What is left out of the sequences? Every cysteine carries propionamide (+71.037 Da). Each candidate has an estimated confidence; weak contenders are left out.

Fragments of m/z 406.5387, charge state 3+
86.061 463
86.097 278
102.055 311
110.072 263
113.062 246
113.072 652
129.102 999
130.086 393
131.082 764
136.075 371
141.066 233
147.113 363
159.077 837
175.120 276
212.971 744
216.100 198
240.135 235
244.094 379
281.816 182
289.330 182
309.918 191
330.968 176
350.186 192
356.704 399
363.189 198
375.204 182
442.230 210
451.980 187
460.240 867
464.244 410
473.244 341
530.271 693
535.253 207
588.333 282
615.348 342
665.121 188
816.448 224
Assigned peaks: 147.113 (y1 +K) | 363.189 (y3 +SE) | 460.240 (y4 +P) | 588.333 (y5 +K) | 816.448 (y7 +VE) | 473.244 (y8²⁺ +E) | 530.271 (y9²⁺ +N) | 159.077 (b2 +GT) | 129.102 (y1-H2O) | 130.086 (y1-NH3) | 442.230 (y4-H2O) | 350.186 (y6-H2O²⁺) | 464.244 (y8-H2O²⁺) | 141.066 (b2-H2O) | 131.082 (a2) | 216.100 (internal TN) | 244.094 (internal NE) | 102.055 (imm E)
Rank 1: GTNEVEKPSEK (confident)
Formula: C50H84N14O21 | Precursor error: +0.6 ppm | Matched intensity: 58% | Bonds covered: 7 of 10 | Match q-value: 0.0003 | Source protein: MPV17 mitochondrial inner membrane protein like (MPV17L, A0ABI0P2E1) | Position in protein: 186-196 | Organism: Bos taurus

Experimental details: The sample was taken from Bos taurus. Conditions of this sample: strain: German Holstein; material: kidney cortex and medulla; medium: total mixed ration, 15% crude protein. Proteins were proteolysed with trypsin. Which instrument? Q Exactive HF.